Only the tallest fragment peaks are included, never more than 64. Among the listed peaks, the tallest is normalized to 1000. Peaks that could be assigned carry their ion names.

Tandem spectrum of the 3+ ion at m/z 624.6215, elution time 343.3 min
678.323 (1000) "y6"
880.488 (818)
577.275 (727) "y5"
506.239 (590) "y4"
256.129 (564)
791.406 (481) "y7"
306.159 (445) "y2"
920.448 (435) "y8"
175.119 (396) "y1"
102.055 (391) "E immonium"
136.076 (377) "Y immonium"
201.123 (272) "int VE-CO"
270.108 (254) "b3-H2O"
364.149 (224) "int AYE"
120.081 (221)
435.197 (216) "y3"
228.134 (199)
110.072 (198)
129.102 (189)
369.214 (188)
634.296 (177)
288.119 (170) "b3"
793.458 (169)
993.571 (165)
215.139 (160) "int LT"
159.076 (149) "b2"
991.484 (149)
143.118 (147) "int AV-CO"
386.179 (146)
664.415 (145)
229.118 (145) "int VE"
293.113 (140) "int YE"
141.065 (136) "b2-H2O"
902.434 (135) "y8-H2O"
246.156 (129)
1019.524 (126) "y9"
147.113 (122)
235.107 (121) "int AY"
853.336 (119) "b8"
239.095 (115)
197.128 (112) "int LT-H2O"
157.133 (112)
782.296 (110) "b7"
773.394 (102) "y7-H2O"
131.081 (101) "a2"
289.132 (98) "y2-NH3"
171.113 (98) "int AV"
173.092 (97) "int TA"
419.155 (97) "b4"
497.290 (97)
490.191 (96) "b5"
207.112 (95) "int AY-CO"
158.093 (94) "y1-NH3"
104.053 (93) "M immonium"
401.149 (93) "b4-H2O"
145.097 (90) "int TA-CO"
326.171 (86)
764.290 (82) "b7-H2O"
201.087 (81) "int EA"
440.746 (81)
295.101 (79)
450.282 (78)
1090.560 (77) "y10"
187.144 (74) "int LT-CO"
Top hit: ASEMAYEAVELTAAEMR
Estimated probability: 0.99
Alternative assignments: none in contention
PTMs: none
Formula: C78H126N20O29S2
Monoisotopic mass: 1870.8441 Da
Mass error: -0.8 ppm
From protein: A-kinase anchor protein 4 (AKAP4, Q5JQC9)
Location: 271-287
Precursor neutral mass: 1870.843 Da
Order not fixed by the main ion series: A1-S2, Y6-E7

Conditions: Biological source: Homo sapiens. Recorded for this sample: material: ejaculated spermatozoa. Tandem mass spectra were obtained by HCD.